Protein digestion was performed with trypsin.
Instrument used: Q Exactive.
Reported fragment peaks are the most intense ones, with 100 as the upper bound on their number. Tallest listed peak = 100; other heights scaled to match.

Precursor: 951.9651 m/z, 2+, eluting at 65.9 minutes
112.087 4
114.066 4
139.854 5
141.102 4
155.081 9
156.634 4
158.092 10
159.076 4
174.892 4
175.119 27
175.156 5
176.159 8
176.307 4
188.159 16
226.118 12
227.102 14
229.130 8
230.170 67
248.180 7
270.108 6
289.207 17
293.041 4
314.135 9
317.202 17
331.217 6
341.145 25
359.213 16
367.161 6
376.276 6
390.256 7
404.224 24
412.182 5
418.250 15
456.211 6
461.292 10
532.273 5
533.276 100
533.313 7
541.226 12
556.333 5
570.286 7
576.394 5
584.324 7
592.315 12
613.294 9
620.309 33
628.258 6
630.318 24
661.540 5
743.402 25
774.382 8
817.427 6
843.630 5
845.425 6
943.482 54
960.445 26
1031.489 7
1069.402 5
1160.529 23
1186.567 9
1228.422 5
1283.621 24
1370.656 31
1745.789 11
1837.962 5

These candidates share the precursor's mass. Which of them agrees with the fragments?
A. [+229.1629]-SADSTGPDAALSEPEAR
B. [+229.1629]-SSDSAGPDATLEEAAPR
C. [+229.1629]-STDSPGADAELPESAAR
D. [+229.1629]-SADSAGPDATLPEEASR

C.

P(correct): 99%
Peak identities: b3 at 533.276; whole tag at 230.170; y9 at 943.482; b4 at 620.309; b12 at 1370.656; y1 at 175.119; b8 at 960.445; y7 at 743.402; internal-PGAD at 341.145; y6 at 630.318; y13 at 1283.621; y4 at 404.224; b10 at 1160.529; b1 at 317.202; a1 at 289.207; b2 at 418.250; internal-PE at 227.102; internal-PGA at 226.118; a4 at 592.315; internal-PGADAE at 541.226; y1-NH3 at 158.092; internal-PES at 314.135; y6-NH3 at 613.294; internal-PG at 155.081; y12 at 1186.567; b6 at 774.382; y2-NH3 at 229.130; a2 at 390.256; b9 at 1031.489; b7 at 845.425; a7 at 817.427; internal-PESAA at 456.211; internal-PGADA at 412.182; Imm-R-NH3 at 112.087; internal-SA at 159.076